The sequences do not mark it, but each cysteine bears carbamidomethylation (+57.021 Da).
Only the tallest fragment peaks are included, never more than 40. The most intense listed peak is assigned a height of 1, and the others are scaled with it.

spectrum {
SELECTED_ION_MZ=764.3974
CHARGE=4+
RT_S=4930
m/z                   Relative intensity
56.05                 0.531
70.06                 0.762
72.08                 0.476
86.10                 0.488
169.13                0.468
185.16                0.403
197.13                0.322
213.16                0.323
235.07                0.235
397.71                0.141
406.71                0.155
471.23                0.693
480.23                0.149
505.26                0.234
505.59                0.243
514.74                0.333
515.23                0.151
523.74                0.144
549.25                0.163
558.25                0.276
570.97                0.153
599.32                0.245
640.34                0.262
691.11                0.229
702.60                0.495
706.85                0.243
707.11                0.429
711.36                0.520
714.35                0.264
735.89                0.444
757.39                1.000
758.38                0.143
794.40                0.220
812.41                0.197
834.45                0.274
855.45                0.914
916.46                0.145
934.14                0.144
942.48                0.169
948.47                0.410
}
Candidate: unidentified
Observed mass: 3053.560 Da

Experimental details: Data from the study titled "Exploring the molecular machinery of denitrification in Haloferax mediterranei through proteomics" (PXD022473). Taxon: Haloferax mediterranei ATCC 33500. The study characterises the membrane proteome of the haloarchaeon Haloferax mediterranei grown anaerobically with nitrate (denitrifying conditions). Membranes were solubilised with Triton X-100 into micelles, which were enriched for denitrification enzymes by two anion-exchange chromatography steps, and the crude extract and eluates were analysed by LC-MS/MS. The peptides come from proteins digested with trypsin. MS/MS fragmentation: CID.